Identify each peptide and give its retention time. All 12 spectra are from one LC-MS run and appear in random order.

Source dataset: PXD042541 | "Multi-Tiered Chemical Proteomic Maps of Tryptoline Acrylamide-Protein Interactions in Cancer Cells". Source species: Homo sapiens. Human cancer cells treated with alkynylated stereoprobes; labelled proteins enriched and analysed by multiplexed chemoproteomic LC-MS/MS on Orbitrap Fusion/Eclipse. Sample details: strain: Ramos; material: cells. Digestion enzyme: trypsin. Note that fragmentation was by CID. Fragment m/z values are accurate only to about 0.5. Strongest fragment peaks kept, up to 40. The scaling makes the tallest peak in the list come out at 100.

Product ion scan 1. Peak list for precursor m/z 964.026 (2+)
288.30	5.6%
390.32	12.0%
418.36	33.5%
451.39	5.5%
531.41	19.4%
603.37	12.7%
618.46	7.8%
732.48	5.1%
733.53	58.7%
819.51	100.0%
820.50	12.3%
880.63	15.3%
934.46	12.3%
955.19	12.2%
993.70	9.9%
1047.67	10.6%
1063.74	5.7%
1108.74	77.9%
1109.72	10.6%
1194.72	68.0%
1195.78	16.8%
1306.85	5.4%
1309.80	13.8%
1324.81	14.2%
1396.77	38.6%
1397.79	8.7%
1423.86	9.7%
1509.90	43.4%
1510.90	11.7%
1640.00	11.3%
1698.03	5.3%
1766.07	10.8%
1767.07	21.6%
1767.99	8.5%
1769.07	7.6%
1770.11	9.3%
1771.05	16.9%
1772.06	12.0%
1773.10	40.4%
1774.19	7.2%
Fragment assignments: 288.30 = y(2) | 390.32 = a(1) | 418.36 = b(1) | 531.41 = b(2) | 603.37 = y(5) | 618.46 = b(3) | 732.48 = y(6) | 733.53 = b(4) | 819.51 = y(7) | 820.50 = y(7)+i | 880.63 = b(5) | 934.46 = y(8) | 955.19 = parent-H2O²⁺ | 993.70 = b(6) | 1047.67 = y(9) | 1108.74 = b(7) | 1109.72 = b(7)+i | 1194.72 = y(10) | 1195.78 = b(8) | 1306.85 = b(9)-H2O | 1309.80 = y(11) | 1324.81 = b(9) | 1396.77 = y(12) | 1397.79 = y(12)+i | 1423.86 = b(10) | 1509.90 = y(13) | 1640.00 = b(12)
Peptide: [TMTpro]-LLSDFLDSEVSELR
Reliability: 99%
RT (min): 164.3

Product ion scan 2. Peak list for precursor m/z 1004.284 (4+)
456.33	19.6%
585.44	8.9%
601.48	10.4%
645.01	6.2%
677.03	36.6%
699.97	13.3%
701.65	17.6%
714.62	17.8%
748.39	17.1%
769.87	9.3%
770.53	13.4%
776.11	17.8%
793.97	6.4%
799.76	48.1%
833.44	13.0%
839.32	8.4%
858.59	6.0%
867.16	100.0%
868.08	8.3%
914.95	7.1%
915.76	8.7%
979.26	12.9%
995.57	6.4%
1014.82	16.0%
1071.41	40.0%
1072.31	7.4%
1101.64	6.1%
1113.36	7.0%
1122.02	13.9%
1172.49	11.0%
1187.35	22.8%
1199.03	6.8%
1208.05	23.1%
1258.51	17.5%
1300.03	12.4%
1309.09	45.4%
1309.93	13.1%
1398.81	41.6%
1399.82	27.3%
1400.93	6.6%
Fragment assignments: 456.33 = y(4) | 585.44 = y(5) | 601.48 = b(9)²⁺ | 645.01 = b(10)²⁺ | 699.97 = y(13)²⁺ | 701.65 = b(11)²⁺ | 714.62 = b(4)-H2O | 770.53 = y(7) | 793.97 = b(13)²⁺ | 858.59 = b(14)²⁺ | 914.95 = b(15)²⁺ | 979.26 = b(16)²⁺ | 1014.82 = b(17)²⁺ | 1071.41 = b(18)²⁺ | 1101.64 = y(10) | 1122.02 = b(19)²⁺ | 1172.49 = b(20)²⁺ | 1199.03 = b(21)-H2O²⁺ | 1208.05 = b(21)²⁺ | 1258.51 = b(22)²⁺ | 1300.03 = b(23)-H2O²⁺ | 1309.09 = b(23)²⁺ | 1398.81 = y(13) | 1399.82 = y(13)+i
Peptide: [TMTpro]-RPSSVGELASLGQELQAITTATTPSLDSEGQEPALR
Reliability: 99%
RT (min): 154.2

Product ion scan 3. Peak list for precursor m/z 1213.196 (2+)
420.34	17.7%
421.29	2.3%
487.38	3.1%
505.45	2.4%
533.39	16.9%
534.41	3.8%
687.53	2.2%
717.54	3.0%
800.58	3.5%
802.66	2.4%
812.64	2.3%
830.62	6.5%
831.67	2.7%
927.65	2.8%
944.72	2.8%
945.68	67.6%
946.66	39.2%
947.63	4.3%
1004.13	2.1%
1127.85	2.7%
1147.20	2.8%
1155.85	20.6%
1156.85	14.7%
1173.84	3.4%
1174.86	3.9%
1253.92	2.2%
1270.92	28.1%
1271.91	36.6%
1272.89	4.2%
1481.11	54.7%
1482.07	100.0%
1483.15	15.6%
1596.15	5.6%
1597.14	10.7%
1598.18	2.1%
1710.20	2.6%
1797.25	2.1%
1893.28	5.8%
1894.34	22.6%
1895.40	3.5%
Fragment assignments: 420.34 = b(1) | 421.29 = b(1)+i | 487.38 = y(4) | 505.45 = a(2) | 533.39 = b(2) | 534.41 = b(2)+i | 687.53 = y(6) | 717.54 = b(4) | 800.58 = y(7) | 802.66 = a(5) | 812.64 = b(5)-H2O | 830.62 = b(5) | 831.67 = b(5)+i | 927.65 = b(6)-H2O | 945.68 = b(6) | 946.66 = b(6)+i | 1127.85 = a(8) | 1155.85 = b(8) | 1156.85 = b(8)+i | 1173.84 = y(10) | 1253.92 = y(11)-NH3 | 1270.92 = y(11) | 1481.11 = y(13) | 1596.15 = y(14) | 1893.28 = y(17)
Peptide: [TMTpro]-DLPSLDPLPPYILAEAQLR
Reliability: 99%
RT (min): 171.1

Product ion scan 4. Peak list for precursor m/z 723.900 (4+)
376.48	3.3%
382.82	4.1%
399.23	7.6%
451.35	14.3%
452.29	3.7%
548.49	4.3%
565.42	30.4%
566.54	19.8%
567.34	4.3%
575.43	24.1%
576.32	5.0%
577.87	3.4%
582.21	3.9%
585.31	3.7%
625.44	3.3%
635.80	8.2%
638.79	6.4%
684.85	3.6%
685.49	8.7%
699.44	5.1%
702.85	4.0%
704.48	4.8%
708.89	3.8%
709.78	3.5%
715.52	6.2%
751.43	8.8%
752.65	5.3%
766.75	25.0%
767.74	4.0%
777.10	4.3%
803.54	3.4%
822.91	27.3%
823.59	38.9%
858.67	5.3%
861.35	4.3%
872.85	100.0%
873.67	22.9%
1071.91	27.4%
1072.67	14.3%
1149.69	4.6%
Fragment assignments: 451.35 = y(1) | 452.29 = y(1)+i | 565.42 = y(2) | 575.43 = y(7)²⁺ | 577.87 = b(7)²⁺ | 635.80 = b(8)²⁺ | 751.43 = y(3) | 766.75 = b(10)²⁺ | 803.54 = y(11)-H2O²⁺ | 822.91 = b(11)²⁺ | 872.85 = b(12)²⁺ | 1071.91 = b(16)²⁺ | 1149.69 = y(7)
Peptide: [TMTpro]-EHLIDELDYVLVPTEAWNK[TMTpro]
Reliability: 99%
RT (min): 155.7

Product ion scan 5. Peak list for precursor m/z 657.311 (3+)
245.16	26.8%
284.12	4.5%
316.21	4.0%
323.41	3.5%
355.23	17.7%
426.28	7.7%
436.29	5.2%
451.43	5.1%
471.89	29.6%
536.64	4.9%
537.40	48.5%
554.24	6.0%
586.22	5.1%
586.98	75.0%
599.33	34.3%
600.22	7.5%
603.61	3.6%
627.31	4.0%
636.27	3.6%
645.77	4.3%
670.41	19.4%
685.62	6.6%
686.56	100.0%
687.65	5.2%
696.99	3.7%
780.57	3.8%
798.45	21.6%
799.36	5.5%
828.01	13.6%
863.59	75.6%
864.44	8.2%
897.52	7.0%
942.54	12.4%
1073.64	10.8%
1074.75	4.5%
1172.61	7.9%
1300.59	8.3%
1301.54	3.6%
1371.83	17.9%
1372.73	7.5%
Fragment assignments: 245.16 = y(2) | 316.21 = y(3) | 436.29 = b(4)²⁺ | 471.89 = b(5)²⁺ | 537.40 = b(6)²⁺ | 586.98 = b(7)²⁺ | 599.33 = y(6) | 600.22 = y(6)+i | 670.41 = y(7) | 686.56 = b(9)²⁺ | 798.45 = y(8) | 799.36 = y(8)+i | 828.01 = b(12)²⁺ | 863.59 = b(13)²⁺ | 897.52 = y(9) | 942.54 = b(5) | 1073.64 = b(6) | 1074.75 = b(6)+i | 1172.61 = b(7) | 1300.59 = b(8) | 1301.54 = b(8)+i | 1371.83 = b(9) | 1372.73 = b(9)+i
Peptide: [TMTpro]-GC[Carbamidomethyl]YWAMVQAPADAPE
Reliability: 99%
RT (min): 115.7

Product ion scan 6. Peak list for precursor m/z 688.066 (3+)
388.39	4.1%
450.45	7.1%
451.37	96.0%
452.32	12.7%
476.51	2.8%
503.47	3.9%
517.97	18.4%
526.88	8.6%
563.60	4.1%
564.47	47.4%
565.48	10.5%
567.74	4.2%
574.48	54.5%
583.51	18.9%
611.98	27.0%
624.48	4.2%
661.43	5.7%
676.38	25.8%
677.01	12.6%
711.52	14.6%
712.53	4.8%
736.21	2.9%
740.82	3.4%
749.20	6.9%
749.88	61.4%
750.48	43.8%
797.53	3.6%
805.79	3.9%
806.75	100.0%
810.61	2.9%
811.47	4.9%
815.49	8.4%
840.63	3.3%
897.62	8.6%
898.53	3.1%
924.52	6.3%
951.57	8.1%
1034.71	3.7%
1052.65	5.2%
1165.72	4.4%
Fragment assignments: 451.37 = y(1) | 452.32 = y(1)+i | 517.97 = b(6)-H2O²⁺ | 526.88 = b(6)²⁺ | 564.47 = y(2) | 565.48 = y(2)+i | 574.48 = b(7)-H2O²⁺ | 583.51 = b(7)²⁺ | 611.98 = b(8)²⁺ | 676.38 = b(9)²⁺ | 711.52 = y(3) | 712.53 = y(3)+i | 749.88 = b(10)²⁺ | 797.53 = b(11)-H2O²⁺ | 806.75 = b(11)²⁺ | 815.49 = y(11)²⁺ | 840.63 = y(4) | 897.62 = y(5) | 898.53 = y(5)+i | 951.57 = b(5) | 1052.65 = b(6) | 1165.72 = b(7)
Peptide: [TMTpro]-QFEELTLGEFLK[TMTpro]
Reliability: 99%
RT (min): 150.6

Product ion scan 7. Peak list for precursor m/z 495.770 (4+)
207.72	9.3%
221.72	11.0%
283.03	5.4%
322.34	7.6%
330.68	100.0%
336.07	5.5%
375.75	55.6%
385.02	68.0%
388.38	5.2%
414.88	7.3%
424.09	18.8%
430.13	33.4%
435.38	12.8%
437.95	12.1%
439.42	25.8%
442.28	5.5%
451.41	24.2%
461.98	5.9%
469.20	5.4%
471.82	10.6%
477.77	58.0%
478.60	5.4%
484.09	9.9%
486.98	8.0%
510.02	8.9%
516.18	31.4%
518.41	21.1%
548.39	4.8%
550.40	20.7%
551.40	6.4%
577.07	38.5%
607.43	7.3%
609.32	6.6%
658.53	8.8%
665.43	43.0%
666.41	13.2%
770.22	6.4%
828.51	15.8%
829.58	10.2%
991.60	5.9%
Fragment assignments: 221.72 = b(1)²⁺ | 322.34 = y(2) | 414.88 = y(6)²⁺ | 435.38 = y(3) | 437.95 = b(2)²⁺ | 439.42 = b(5)³⁺ | 442.28 = b(1) | 477.77 = b(6)³⁺ | 516.18 = b(7)³⁺ | 550.40 = y(4) | 551.40 = y(4)+i | 577.07 = b(4)²⁺ | 658.53 = b(5)²⁺ | 665.43 = y(5) | 666.41 = y(5)+i | 770.22 = y(9)²⁺ | 828.51 = y(6) | 829.58 = y(6)+i | 991.60 = y(7)
Peptide: [TMTpro]-HK[TMTpro]DYYDDLFR
Reliability: 99%
RT (min): 44.7

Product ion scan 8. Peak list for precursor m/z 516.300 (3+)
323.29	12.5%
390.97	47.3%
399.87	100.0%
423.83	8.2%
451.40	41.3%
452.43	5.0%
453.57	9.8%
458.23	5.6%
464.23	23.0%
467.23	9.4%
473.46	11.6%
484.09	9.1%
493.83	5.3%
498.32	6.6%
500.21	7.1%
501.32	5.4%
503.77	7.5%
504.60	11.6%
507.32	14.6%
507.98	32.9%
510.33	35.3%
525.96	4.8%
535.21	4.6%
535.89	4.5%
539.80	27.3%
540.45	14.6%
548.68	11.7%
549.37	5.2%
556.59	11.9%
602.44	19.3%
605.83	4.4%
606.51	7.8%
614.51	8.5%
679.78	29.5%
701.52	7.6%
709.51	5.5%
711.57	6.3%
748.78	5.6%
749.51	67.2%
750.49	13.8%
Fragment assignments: 390.97 = y(4)-H2O²⁺ | 399.87 = y(4)²⁺ | 423.83 = b(5)²⁺ | 451.40 = y(1) | 452.43 = y(1)+i | 467.23 = b(6)²⁺ | 473.46 = y(5)²⁺ or b(2) | 510.33 = parent-H2O³⁺ | 602.44 = b(3) | 614.51 = y(2) | 701.52 = y(3) | 749.51 = b(4) | 750.49 = b(4)+i
Peptide: [TMTpro]-APEFPSYK[TMTpro]
Reliability: 95%
RT (min): 60.2

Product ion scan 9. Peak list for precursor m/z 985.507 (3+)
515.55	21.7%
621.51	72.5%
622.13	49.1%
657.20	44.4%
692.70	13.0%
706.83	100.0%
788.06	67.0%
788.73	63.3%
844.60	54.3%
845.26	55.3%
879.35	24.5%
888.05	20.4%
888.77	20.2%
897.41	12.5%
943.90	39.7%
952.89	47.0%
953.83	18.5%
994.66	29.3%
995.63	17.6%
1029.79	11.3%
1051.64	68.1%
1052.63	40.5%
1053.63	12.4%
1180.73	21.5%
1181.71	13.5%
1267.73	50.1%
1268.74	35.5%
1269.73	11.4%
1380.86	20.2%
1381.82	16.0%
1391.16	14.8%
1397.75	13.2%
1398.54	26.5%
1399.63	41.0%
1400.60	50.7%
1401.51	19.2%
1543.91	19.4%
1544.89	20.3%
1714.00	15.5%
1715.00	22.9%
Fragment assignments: 515.55 = b(3)²⁺ | 621.51 = b(5)²⁺ | 657.20 = b(6)²⁺ | 706.83 = b(7)²⁺ | 788.06 = b(8)²⁺ | 844.60 = b(9)²⁺ | 879.35 = b(10)-H2O²⁺ | 888.05 = b(10)²⁺ | 943.90 = b(11)-H2O²⁺ | 952.89 = b(11)²⁺ | 994.66 = y(9) | 995.63 = y(9)+i | 1029.79 = b(3) or b(13)²⁺ | 1051.64 = y(10) | 1052.63 = y(10)+i | 1180.73 = y(11) | 1181.71 = y(11)+i | 1267.73 = y(12) | 1268.74 = y(12)+i | 1380.86 = y(13) | 1381.82 = y(13)+i | 1391.16 = b(20)²⁺ | 1543.91 = y(14) | 1544.89 = y(14)+i | 1714.00 = y(16)
Peptide: [TMTpro]-EK[TMTpro]YPDAVYLSEGPSSC[Carbamidomethyl]SMGIR
Reliability: 99%
RT (min): 77.0

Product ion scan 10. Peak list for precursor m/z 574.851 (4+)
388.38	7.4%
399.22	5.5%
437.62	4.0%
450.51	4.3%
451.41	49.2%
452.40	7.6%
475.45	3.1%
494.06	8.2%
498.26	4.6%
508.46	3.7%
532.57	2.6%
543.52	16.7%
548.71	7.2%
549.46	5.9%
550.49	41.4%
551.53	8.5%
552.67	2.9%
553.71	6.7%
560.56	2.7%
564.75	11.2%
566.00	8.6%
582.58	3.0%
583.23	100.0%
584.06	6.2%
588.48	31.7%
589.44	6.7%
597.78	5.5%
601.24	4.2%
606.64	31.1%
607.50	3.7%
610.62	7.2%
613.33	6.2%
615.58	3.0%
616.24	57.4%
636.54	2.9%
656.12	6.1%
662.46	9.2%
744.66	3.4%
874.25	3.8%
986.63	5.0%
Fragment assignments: 451.41 = y(1) | 452.40 = y(1)+i | 475.45 = b(2) | 494.06 = b(7)²⁺ | 543.52 = b(8)²⁺ | 550.49 = y(2) | 551.53 = y(2)+i | 560.56 = a(3) | 564.75 = y(10)-H2O³⁺ or y(10)-NH3³⁺ | 588.48 = b(3) | 589.44 = b(3)+i | 606.64 = y(5)²⁺ | 656.12 = y(6)²⁺ | 874.25 = b(11)²⁺ | 986.63 = b(7)
Peptide: [TMTpro]-LGLPGDEVDNK[TMTpro]VK[TMTpro]
Reliability: 99%
RT (min): 69.7

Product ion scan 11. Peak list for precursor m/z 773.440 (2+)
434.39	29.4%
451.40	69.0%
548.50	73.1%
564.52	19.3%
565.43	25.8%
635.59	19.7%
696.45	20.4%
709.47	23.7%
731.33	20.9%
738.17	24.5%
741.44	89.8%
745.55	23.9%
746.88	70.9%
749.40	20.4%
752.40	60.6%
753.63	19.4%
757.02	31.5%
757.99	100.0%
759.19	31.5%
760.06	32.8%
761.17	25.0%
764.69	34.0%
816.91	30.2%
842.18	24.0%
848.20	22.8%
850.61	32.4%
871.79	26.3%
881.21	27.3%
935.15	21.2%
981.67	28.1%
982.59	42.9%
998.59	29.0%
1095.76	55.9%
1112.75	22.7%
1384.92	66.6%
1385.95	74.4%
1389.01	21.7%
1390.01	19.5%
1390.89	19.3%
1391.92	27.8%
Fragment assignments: 434.39 = b(1) | 451.40 = y(1) | 564.52 = y(2) | 565.43 = b(2) | 635.59 = y(3) | 696.45 = b(3) | 745.55 = y(4)-H2O | 764.69 = parent-H2O²⁺ | 850.61 = y(5) | 981.67 = y(6) | 982.59 = b(6) | 1095.76 = b(7) | 1112.75 = y(7)
Peptide: [TMTpro]-EMMSQALK[TMTpro]
Reliability: 98%
RT (min): 52.0

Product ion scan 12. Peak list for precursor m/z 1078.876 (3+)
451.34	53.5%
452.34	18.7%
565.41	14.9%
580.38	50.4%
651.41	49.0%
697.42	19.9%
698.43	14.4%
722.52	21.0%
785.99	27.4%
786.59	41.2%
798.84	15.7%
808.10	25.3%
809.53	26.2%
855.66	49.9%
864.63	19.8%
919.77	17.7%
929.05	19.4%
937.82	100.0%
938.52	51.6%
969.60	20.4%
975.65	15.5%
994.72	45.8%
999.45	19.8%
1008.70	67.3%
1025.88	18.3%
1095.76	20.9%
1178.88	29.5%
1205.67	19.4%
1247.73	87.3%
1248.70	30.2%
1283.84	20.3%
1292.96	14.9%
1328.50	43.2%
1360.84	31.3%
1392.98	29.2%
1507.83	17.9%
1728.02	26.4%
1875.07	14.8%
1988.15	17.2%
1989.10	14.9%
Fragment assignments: 451.34 = y(1) | 565.41 = b(2) | 580.38 = y(2) | 651.41 = y(3) | 722.52 = y(4) | 808.10 = b(13)²⁺ | 809.53 = y(5) | 855.66 = b(14)-H2O²⁺ | 864.63 = b(14)²⁺ | 919.77 = b(6)-H2O | 929.05 = b(15)-H2O²⁺ | 937.82 = b(6) or b(15)²⁺ | 969.60 = y(6) | 994.72 = b(16)²⁺ | 1008.70 = b(7) | 1095.76 = b(8) | 1247.73 = y(8) | 1248.70 = y(8)+i | 1283.84 = b(21)-H2O²⁺ | 1292.96 = b(21)²⁺ | 1328.50 = b(22)²⁺ | 1360.84 = y(9) | 1392.98 = b(23)²⁺ | 1507.83 = y(10) | 1728.02 = b(14) | 1875.07 = b(15) | 1988.15 = b(16) | 1989.10 = b(16)+i
Peptide: [TMTpro]-FLATSIASSDDDSLFIYDC[Carbamidomethyl]SAAEK[TMTpro]
Reliability: 99%
RT (min): 151.9